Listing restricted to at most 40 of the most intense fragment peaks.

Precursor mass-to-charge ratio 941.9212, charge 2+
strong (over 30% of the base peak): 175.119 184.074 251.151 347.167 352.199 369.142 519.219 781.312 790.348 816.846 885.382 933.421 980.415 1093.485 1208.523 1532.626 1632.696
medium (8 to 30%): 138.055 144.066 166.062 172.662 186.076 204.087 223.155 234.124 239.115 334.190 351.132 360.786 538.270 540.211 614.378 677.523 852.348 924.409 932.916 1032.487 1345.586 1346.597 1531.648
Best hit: LHTGEHDLGAAFDGDGDR (confidence 99%)
Chemical formula: C78H115N25O30
Calculated monoisotopic mass: 1881.8242 Da
Bonds covered: 12 of 17
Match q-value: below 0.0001
Neutral mass: 1881.828 Da
Fragment assignments:
- y1, 175.119
- a2, 223.155
- int. HT, 239.115
- b2, 251.151
- b3-H2O, 334.190
- y3, 347.167
- b3, 352.199
- y5, 519.219
- b5, 538.270
- y7, 781.312
- b7, 790.348
- y16^2, 816.846
- y8, 852.348
- y17^2, 885.382
- precursor-H2O^2, 932.916
- precursor-NH3^2, 933.421
- y10, 980.415
- y11, 1093.485
- y12, 1208.523
- y13, 1345.586
- b13-H2O, 1346.597
- y15, 1531.648
- y16, 1632.696

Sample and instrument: Cleaved with trypsin. Method used for fragmentation: HCD.